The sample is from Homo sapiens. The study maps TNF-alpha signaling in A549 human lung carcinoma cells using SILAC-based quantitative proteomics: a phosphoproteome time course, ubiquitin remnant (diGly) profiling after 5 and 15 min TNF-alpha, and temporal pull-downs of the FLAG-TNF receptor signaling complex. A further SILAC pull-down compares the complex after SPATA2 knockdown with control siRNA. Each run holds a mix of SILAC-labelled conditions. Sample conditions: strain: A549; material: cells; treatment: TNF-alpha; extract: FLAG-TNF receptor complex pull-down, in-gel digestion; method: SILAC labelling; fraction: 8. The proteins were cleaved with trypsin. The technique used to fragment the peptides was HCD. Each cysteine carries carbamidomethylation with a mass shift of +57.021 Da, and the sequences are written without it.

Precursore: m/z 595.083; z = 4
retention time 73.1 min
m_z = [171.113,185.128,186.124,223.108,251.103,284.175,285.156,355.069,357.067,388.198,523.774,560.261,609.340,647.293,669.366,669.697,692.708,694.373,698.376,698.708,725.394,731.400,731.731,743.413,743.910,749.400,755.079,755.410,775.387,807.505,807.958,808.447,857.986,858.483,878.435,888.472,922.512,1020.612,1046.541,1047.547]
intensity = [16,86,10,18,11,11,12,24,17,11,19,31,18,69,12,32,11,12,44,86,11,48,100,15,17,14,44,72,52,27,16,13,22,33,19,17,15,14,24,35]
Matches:
* IAVSYQTKVN[+0.9840]LLSAIKSPCQR (65%)
* IAVSYQTKVNLLSAIKSPCQR isolated at M+1 (25%)
Deamidation and a 13C precursor both add about 1 Da.
Protein's organism: Homo sapiens
Peak labels for the first candidate:
internal-AV: 171.113
b2: 185.128
internal-SY-CO: 223.108
internal-SY: 251.103
y6++: 388.198
y9++: 523.774
y4: 560.261
y5: 647.293
y17+++: 669.697
y12++: 694.373
y18+++: 698.708
y19+++: 731.731
y13++: 743.910
y20+++: 755.410
y6: 775.387
y14++: 807.958
y15++: 858.483
y7: 888.472
y16++: 922.512
y9: 1046.541
y18++: 1047.547